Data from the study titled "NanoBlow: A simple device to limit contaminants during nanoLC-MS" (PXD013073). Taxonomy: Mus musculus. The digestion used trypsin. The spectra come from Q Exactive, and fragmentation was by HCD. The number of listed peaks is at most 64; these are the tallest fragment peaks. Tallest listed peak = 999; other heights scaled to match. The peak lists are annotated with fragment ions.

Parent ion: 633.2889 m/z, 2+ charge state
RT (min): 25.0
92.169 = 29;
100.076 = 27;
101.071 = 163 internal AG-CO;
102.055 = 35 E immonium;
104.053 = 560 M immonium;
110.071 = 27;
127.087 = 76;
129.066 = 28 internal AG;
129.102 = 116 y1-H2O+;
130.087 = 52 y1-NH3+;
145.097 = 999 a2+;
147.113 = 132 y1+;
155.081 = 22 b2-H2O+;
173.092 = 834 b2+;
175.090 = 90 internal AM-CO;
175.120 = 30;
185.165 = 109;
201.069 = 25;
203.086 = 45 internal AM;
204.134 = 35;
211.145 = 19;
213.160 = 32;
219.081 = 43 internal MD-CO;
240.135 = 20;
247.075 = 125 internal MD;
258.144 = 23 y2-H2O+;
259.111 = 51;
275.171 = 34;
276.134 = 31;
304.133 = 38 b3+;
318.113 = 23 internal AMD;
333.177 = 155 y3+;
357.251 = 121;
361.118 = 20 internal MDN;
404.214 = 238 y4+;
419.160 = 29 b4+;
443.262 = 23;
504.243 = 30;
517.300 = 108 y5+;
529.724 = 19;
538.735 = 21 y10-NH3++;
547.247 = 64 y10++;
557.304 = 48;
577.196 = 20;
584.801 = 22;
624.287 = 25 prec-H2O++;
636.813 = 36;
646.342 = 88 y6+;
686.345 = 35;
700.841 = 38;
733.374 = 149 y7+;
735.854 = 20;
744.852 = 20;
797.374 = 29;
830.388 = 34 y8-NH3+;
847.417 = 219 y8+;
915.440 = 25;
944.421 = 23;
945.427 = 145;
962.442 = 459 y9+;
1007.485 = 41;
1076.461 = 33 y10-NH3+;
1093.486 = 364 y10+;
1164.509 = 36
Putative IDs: {"TAMDNSEIAGEK": 0.99}
Modifications: none
Molecular formula: C50H84N14O22S
Precursor mass error: +2.1 ppm
Explained intensity: 81%
Bond coverage: 9 of 11
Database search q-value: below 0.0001
Probably co-isolated: SEGHEEKPLPPAQSQTQEGGPAAGK [z=4] - 204.134: y2+, 275.171: y3+, 443.262: y5+, 557.304: y7+, 686.345: y8+, 1007.485: b9+